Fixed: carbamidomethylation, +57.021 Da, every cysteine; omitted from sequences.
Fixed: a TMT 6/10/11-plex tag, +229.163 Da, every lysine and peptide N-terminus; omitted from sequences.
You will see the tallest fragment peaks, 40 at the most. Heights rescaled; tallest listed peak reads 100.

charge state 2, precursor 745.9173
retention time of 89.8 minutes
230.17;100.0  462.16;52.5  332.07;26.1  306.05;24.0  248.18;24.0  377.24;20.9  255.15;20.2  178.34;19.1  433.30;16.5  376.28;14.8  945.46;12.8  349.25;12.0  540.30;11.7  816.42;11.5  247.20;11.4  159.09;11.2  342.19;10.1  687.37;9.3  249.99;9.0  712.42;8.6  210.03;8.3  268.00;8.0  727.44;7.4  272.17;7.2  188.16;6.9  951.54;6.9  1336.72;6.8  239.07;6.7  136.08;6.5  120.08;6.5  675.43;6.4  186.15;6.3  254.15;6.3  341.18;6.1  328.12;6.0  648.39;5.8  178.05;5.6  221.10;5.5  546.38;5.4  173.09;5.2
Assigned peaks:
mz,ion
376.28,y1 +K
433.30,y2 +G
546.38,y3 +L
675.43,y4 +E
951.54,y6 +FE
377.24,b1 +F
540.30,b2 +Y
687.37,b3 +F
816.42,b4 +E
945.46,b5 +E
349.25,a1
120.08,immonium F
136.08,immonium Y
230.17,intact tag
Candidate: FYFEELGK [almost certain, 99%]
Mods: only the fixed ones
Calculated mass: 1489.8223 Da
Error: -1.5 ppm
Protein match: Polypeptide N-acetylgalactosaminyltransferase 2 (GALNT2, Q10471)
Position in protein: 316-323
Organism: Homo sapiens
Observed mass: 1489.820 Da

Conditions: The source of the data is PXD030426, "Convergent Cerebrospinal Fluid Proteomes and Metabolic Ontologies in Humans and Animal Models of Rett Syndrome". Species in the dataset: Homo sapiens and Rattus norvegicus. The proteins were cleaved with trypsin. Setup: Orbitrap Fusion Lumos, HCD.